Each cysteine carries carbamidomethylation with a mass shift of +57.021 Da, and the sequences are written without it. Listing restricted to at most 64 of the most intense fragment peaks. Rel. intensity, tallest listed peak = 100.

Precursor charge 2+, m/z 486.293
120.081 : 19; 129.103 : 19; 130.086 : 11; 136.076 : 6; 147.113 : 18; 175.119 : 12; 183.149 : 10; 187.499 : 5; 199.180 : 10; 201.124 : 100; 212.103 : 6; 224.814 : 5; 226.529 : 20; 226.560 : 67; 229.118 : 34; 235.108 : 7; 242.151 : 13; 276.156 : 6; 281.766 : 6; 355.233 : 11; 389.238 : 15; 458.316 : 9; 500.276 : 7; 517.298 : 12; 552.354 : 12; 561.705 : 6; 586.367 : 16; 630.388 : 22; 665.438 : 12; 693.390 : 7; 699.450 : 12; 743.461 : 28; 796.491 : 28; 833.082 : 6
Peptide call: DLLIQLEK
How sure: 0.99
PTMs: none
Molecular formula: C44H78N10O14
Intensity explained: 51%
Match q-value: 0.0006
Precursor neutral mass: 970.571 Da
Residues whose order the peaks leave open: D1-L2
Fragment ions: 129.103 is y1-H2O, 130.086 is y1-NH3, 147.113 is y1, 201.124 is a2, 229.118 is b2, 242.151 is internal IQ, 276.156 is y2, 355.233 is internal LIQ, 389.238 is y3, 500.276 is y4-NH3, 517.298 is y4, 630.388 is y5, 743.461 is y6

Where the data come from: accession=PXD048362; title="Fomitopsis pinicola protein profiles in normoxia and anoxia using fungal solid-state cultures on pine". Sample organism: Fomitopsis pinicola. The peptides come from proteins digested with trypsin. Instrument: Orbitrap Exploris 480.